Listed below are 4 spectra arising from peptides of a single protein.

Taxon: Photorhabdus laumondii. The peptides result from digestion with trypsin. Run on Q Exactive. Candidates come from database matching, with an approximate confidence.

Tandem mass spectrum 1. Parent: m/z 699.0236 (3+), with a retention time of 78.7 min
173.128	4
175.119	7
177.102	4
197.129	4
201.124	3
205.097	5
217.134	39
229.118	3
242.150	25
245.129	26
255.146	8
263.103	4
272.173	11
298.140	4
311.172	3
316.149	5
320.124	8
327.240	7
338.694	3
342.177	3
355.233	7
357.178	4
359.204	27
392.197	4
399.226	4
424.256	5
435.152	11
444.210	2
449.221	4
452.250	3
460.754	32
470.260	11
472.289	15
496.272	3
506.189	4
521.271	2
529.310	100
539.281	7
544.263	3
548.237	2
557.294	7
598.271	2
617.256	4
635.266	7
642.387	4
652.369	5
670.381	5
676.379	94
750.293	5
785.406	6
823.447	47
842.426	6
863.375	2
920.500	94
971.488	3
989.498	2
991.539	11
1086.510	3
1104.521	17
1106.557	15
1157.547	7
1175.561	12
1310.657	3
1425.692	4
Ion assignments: 173.13 -> int(SI-CO) | 175.12 -> y1 | 177.10 -> int(GF-CO) | 201.12 -> int(SI) | 205.10 -> int(GF) | 217.13 -> int(PF-CO) | 229.12 -> int(LD) | 242.15 -> b3 | 245.13 -> int(PF) | 255.15 -> y2-NH3 | 263.10 -> int(FD) | 272.17 -> y2 | 298.14 -> int(LDS-H2O) | 316.15 -> int(LDS) | 320.12 -> int(DGF) | 327.24 -> a4 | 338.69 -> y6(2+) | 342.18 -> y3-NH3 | 355.23 -> b4 | 359.20 -> y3 | 392.20 -> int(PFF) | 399.23 -> int(GLLD) | 435.15 -> int(DGFD) | 449.22 -> int(PFFG) | 452.25 -> b5-H2O | 460.75 -> y8(2+) | 470.26 -> b5 | 472.29 -> y4 | 496.27 -> y9(2+) | 529.31 -> y5 | 539.28 -> b6-H2O | 557.29 -> b6 | 642.39 -> a7 | 652.37 -> b7-H2O | 670.38 -> b7 | 676.38 -> y6 | 785.41 -> b8 | 823.45 -> y7 | 842.43 -> b9 | 920.50 -> y8 | 971.49 -> b10-H2O | 989.50 -> b10 | 991.54 -> y9 | 1086.51 -> b11-H2O | 1104.52 -> b11 | 1106.56 -> y10 | 1157.55 -> b12-H2O | 1175.56 -> b12 | 1310.66 -> y12 | 1425.69 -> y13
Likeliest peptide: AGLLDSIDGFDAPFFGISPR
Estimated confidence: confident

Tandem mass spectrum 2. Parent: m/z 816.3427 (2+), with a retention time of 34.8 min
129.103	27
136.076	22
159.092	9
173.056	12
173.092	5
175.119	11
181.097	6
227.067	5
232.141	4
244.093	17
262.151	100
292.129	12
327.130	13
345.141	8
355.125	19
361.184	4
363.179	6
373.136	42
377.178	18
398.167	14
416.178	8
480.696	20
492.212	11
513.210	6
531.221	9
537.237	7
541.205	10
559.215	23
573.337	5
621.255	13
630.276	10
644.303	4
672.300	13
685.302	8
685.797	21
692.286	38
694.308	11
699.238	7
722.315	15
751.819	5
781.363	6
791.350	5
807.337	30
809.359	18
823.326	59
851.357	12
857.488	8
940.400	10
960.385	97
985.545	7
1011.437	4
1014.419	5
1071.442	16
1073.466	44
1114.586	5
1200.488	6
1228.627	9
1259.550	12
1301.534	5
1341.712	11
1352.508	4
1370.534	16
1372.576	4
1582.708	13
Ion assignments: 159.09 -> immonium W | 175.12 -> y1 | 227.07 -> b2-H2O | 262.15 -> y2 | 345.14 -> a3 | 355.13 -> b3-H2O | 373.14 -> b3 | 377.18 -> y3 | 480.70 -> y8(2+) | 531.22 -> a4 | 537.24 -> y9(2+) | 541.21 -> b4-H2O | 559.22 -> b4 | 630.28 -> y10(2+) | 644.30 -> a5 | 672.30 -> b5 | 685.30 -> y11-H2O(2+) | 692.29 -> y6 | 694.31 -> y11(2+) | 751.82 -> y12(2+) | 781.36 -> a6 | 791.35 -> b6-H2O | 807.34 -> parent-H2O(2+) | 809.36 -> b6 | 823.33 -> y7 | 940.40 -> b7 | 960.39 -> y8 | 1011.44 -> b8 | 1073.47 -> y9 | 1259.55 -> y10 | 1370.53 -> b11
Likeliest peptide: EDQWLHMAEDDSR
Estimated confidence: confident
Probable second peptide in the scan: DGATAVGYKPIATEGYETEEGMR/3 at m/z 815.71, with 173.06 -> b2 | 244.09 -> b3 | 363.18 -> y3 | 416.18 -> b5 | 722.32 -> y6 | 851.36 -> y7 | 1014.42 -> y8 | 1071.44 -> y9 | 1200.49 -> y10 | 1301.53 -> y11 | 1372.58 -> y12 | 1582.71 -> y14

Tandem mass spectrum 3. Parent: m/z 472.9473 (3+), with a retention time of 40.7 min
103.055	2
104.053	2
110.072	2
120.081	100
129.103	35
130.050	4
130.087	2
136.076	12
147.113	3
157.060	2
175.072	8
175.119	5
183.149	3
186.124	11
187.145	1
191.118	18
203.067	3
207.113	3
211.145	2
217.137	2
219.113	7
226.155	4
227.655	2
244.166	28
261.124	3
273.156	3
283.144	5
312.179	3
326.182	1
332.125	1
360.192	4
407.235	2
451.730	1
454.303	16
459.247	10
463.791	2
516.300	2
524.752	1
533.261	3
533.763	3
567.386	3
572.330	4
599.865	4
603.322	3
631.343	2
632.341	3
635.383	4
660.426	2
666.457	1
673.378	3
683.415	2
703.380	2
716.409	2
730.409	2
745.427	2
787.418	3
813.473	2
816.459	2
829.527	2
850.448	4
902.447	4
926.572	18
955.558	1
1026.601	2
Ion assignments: 120.08 -> immonium F | 129.10 -> y1-H2O | 130.09 -> y1-NH3 | 136.08 -> immonium Y | 147.11 -> y1 | 183.15 -> int(IP-CO) | 186.12 -> int(GK) | 191.12 -> a2 | 211.15 -> int(IP) | 219.11 -> b2 | 226.16 -> y2-H2O | 227.66 -> y4(2+) | 244.17 -> y2 | 261.12 -> int(PY) | 273.16 -> int(SGK) | 360.19 -> int(PYV) | 454.30 -> y4 | 463.79 -> y8(2+) | 567.39 -> y5 | 599.87 -> y11(2+) | 635.38 -> y12(2+) | 666.46 -> y6 | 683.42 -> int(PYVIPL) | 829.53 -> y7 | 850.45 -> b8 | 926.57 -> y8
Likeliest peptide: FASGKPYVIPLPK
Estimated confidence: confident

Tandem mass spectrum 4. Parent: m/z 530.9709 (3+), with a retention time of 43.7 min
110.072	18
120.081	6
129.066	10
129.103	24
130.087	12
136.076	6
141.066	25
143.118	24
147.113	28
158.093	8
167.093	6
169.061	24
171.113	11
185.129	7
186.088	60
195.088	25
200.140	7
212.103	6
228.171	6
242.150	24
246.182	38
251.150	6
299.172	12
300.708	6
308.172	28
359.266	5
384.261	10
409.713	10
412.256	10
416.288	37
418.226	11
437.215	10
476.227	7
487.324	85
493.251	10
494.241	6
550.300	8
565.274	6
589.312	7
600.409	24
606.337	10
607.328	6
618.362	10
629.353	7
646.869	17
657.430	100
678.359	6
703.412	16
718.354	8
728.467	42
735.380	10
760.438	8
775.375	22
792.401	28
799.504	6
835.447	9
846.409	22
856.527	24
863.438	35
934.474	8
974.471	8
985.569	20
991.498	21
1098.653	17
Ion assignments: 110.07 -> immonium H | 129.07 -> int(GA) | 129.10 -> y1-H2O | 130.09 -> y1-NH3 | 143.12 -> int(IG-CO) | 147.11 -> y1 | 158.09 -> a2 | 167.09 -> int(GH-CO) | 169.06 -> b2-NH3 | 171.11 -> int(IG) | 185.13 -> int(LA) | 186.09 -> b2 | 195.09 -> int(GH) | 228.17 -> y2-H2O | 242.15 -> int(AGL) | 246.18 -> y2 | 251.15 -> int(HL) | 299.17 -> b3 | 300.71 -> y6(2+) | 308.17 -> int(IGH) | 359.27 -> y3 | 416.29 -> y4 | 437.22 -> int(GHLE) | 476.23 -> b5-NH3 | 487.32 -> y5 | 493.25 -> b5 | 589.31 -> b6-NH3 | 600.41 -> y6 | 606.34 -> b6 | 618.36 -> y13(2+) | 646.87 -> y14(2+) | 657.43 -> y7 | 703.41 -> y15(2+) | 718.35 -> b7-NH3 | 728.47 -> y8 | 735.38 -> b7 | 760.44 -> y16(2+) | 775.38 -> b8-NH3 | 792.40 -> b8 | 799.50 -> y9 | 835.45 -> a9 | 846.41 -> b9-NH3 | 856.53 -> y10 | 863.44 -> b9 | 934.47 -> b10 | 974.47 -> b11-NH3 | 985.57 -> y11 | 991.50 -> b11 | 1098.65 -> y12
Likeliest peptide: ANIGHLEGAAGLAGIVK
Estimated confidence: confident

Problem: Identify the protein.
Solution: Polyketide synthase (GPY51_15770, A0A6L9JRD0).

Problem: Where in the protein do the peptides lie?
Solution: FASGKPYVIPLPK (83-95), AGLLDSIDGFDAPFFGISPR (100-119), ANIGHLEGAAGLAGIVK (383-399), EDQWLHMAEDDSR (556-568).

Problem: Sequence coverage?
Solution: Out of 616 residues, 63; that is 10%.